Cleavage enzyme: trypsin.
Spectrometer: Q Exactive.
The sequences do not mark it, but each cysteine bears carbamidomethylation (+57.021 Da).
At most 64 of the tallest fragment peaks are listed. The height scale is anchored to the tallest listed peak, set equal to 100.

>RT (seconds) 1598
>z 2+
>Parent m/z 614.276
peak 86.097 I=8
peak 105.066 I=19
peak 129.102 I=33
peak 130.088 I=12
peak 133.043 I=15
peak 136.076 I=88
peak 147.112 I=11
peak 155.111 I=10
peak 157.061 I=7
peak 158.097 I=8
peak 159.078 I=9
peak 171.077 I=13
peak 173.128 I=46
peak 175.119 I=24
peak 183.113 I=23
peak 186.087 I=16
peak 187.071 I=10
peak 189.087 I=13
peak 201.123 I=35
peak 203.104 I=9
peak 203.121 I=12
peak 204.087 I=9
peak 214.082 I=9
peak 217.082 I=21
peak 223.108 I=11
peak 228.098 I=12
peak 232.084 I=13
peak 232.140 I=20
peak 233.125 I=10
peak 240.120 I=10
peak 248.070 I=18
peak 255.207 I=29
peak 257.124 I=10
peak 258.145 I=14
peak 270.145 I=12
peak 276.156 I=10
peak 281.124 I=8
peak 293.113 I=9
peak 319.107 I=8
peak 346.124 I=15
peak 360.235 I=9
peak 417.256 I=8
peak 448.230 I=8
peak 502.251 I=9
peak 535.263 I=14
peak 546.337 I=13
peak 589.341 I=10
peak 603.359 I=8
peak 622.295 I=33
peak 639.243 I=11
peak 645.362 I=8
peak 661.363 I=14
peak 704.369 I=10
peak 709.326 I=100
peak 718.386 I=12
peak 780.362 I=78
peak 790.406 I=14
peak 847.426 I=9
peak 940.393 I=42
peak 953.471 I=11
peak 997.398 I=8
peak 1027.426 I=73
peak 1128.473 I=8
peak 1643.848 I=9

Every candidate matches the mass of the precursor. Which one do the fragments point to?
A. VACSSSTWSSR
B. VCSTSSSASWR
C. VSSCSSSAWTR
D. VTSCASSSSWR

D.

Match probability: 99%
Peak assignments: y1 (175.119), y3 (448.230), y4 (535.263), y5 (622.295), y6 (709.326), y7 (780.362), y8 (940.393), y9 (1027.426), y10 (1128.473), b2 (201.123), b2-18 (183.113), b3-18 (270.145), a2 (173.128), TS-18 internal (171.077), TS internal (189.087), SC internal (248.070), SCA internal (319.107), imm(C(cam)) (133.043)